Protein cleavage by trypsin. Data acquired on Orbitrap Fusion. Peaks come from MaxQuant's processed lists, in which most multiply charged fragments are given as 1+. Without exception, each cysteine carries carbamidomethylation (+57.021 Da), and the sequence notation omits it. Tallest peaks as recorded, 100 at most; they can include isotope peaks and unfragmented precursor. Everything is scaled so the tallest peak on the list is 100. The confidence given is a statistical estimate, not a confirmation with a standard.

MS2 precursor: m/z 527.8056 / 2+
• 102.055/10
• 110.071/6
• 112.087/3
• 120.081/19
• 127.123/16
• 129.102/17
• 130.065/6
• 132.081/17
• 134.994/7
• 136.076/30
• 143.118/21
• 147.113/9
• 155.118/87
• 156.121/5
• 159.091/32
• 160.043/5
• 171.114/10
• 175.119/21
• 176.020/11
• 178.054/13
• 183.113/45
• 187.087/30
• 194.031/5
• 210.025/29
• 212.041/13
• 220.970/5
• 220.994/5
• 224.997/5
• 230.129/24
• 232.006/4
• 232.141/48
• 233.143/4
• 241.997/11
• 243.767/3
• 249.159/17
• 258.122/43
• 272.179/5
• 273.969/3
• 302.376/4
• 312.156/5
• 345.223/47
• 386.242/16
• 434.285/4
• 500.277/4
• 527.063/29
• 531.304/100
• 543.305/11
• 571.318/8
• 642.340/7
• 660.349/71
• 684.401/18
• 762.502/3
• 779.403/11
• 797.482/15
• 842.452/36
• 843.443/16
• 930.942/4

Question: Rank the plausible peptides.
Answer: AWILANPAAK (0.99)

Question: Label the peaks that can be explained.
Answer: 129.102 y1-H2O | 147.113 y1 | 159.091 immonium W | 230.129 a2 | 258.122 b2 | 386.242 y4 | 500.277 y5 | 571.318 y6 | 684.401 y7 | 797.482 y8

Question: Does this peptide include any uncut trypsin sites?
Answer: Zero.

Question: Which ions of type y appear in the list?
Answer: y1, y4, y5, y6, y7 and y8.

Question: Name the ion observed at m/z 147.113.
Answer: m/z 147.113 represents y1, namely the last residue (K), charge 1+.